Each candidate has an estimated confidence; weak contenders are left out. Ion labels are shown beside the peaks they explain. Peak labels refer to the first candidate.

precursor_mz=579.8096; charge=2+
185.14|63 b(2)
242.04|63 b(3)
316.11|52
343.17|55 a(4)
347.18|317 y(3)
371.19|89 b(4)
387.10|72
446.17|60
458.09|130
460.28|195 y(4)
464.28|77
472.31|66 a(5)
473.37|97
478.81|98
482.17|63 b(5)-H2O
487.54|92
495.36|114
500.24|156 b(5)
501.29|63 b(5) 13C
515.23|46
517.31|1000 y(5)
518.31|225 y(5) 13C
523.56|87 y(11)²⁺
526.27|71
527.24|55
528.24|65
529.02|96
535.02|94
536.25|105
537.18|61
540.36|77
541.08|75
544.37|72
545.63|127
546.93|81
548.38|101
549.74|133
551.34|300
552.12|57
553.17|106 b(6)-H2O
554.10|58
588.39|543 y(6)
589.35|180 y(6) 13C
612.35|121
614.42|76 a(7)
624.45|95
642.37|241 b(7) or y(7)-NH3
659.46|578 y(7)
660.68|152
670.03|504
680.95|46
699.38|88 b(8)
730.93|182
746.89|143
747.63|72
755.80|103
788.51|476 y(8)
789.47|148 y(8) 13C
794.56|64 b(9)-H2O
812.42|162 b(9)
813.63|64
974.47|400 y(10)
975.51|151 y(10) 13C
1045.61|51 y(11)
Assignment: LAGEEAAGITAR [0.99]
Theoretical neutral mass: 1157.6041 Da
Intensity explained: 59%
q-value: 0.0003
Neutral mass: 1157.605 Da

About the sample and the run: Organisms in this study: Triticum aestivum and [Pennisetum] glaucum subsp. monodii. Enzyme: trypsin. MS/MS on LTQ Orbitrap Elite, fragmentation by CID. Fragment masses are of low resolution, good to about 0.5 m/z.